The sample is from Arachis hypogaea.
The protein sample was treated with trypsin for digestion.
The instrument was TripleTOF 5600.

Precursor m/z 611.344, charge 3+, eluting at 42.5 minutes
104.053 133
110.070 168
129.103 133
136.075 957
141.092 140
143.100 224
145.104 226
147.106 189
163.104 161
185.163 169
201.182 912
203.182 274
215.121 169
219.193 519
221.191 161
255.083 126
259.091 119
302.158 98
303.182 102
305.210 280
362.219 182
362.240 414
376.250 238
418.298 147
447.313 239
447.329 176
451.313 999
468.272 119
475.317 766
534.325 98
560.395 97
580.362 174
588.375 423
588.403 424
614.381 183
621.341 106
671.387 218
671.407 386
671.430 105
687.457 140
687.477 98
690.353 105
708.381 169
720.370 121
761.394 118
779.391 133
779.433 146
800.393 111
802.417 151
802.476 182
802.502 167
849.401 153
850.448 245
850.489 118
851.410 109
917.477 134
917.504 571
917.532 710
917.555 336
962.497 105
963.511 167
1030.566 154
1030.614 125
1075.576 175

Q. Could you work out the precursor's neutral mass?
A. It comes to 1831.010 Da, via (m/z − 1.00728) × 3.

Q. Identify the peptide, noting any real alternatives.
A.
* [iTRAQ8plex]-GLLVDDIMGYK[iTRAQ8plex] (near certain, 99%)

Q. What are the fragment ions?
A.
104.053 imm(M)
136.075 imm(Y)
362.240 b(1)
447.329 a(2)
451.313 y(1)
475.317 b(2)
588.403 b(3)
614.381 y(2)
671.407 y(3)
687.477 b(4)
802.502 b(5)
917.532 b(6)
1030.566 y(6)
1030.614 b(7)

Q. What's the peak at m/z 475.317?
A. The ion observed at m/z 475.317 is b(2). It represents the first 2 residues (GL), charge 1+.